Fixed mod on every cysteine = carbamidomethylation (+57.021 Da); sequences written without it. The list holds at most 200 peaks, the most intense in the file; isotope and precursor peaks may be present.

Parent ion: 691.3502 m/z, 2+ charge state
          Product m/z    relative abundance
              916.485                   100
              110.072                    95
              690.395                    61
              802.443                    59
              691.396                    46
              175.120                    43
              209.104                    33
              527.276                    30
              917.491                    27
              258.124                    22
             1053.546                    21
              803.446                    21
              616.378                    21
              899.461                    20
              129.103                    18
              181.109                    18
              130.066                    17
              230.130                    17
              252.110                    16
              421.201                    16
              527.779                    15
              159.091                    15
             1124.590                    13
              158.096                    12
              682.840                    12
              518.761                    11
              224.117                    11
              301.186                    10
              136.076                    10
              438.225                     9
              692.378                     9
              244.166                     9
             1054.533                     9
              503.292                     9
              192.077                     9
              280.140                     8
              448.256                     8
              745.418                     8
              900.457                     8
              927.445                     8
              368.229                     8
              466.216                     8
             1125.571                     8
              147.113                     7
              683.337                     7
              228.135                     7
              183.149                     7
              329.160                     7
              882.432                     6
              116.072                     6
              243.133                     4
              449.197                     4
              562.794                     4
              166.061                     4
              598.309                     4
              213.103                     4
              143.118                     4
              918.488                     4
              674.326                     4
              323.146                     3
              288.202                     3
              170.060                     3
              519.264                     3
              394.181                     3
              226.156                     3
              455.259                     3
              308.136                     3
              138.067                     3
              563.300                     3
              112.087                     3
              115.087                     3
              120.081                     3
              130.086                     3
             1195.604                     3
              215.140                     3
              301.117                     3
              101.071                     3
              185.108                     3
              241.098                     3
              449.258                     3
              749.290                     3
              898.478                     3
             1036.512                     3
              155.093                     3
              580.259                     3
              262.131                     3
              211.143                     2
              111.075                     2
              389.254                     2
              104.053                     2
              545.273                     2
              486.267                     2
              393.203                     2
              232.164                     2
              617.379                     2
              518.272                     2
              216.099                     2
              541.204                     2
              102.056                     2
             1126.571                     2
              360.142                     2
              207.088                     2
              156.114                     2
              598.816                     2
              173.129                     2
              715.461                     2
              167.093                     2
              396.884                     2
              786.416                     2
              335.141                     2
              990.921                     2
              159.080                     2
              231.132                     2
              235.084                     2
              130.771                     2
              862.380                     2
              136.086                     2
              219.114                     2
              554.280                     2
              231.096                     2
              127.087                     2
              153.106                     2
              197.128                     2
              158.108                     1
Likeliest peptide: WAAHNGEINTLR (prob. 0.99)
Modifications: none
Error: -2.9 ppm
Matched intensity: 65%
Bond coverage: 11 of 11
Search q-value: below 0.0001
Protein: Glutamate synthase [NADH] (en(am)-2, V5IN94)
Protein positions: 293-304
Organism: Neurospora crassa
Order not shown by the fragments: none
Peak assignments: {"175.120": "y1", "288.202": "y2", "389.254": "y3", "503.292": "y4", "616.378": "y5", "745.418": "y6", "802.443": "y7", "916.485": "y8", "1053.546": "y9", "527.276": "y9 2+", "1124.590": "y10", "562.794": "y10 2+", "1195.604": "y11", "598.309": "y11 2+", "258.124": "b2", "329.160": "b3", "466.216": "b4", "580.259": "b5", "486.267": "y4-NH3", "898.478": "y8-H2O", "899.461": "y8-NH3", "1036.512": "y9-NH3", "518.272": "y9-H2O 2+", "518.761": "y9-NH3 2+", "554.280": "y10-NH3 2+", "749.290": "b7-NH3", "862.380": "b8-NH3", "230.130": "a2", "438.225": "a4", "682.840": "p-NH3 2+", "181.109": "internal AH-CO", "197.128": "internal TL-H2O", "209.104": "internal AH", "215.140": "internal TL", "216.099": "internal NT", "228.135": "internal IN", "243.133": "internal EI", "252.110": "internal HN", "280.140": "internal AAH", "301.117": "internal NGE", "323.146": "internal AHN", "394.181": "internal AAHN", "102.056": "immonium E", "110.072": "immonium H", "112.087": "immonium R-NH3", "159.091": "immonium W", "111.075": "immonium H iso1", "231.132": "a2 iso1", "519.264": "y9-NH3 2+ iso1", "527.779": "y9 2+ iso1", "563.300": "y10 2+ iso1", "598.816": "y11 2+ iso1", "617.379": "y5 iso1", "683.337": "p-NH3 2+ iso1", "803.446": "y7 iso1", "900.457": "y8-NH3 iso1", "917.491": "y8 iso1", "918.488": "y8 iso2"}

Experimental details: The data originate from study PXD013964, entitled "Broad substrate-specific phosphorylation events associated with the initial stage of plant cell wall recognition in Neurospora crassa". The sample under study is from Neurospora crassa. Sample details: strain: FGSC 2489; genotype: wild type; medium: Vogel's salts, pre-grown on 2% sucrose; treatment: cellobiose; dose: 0.5%; time: 2 minute. For digestion, trypsin was used. Acquisition instrument: Q Exactive.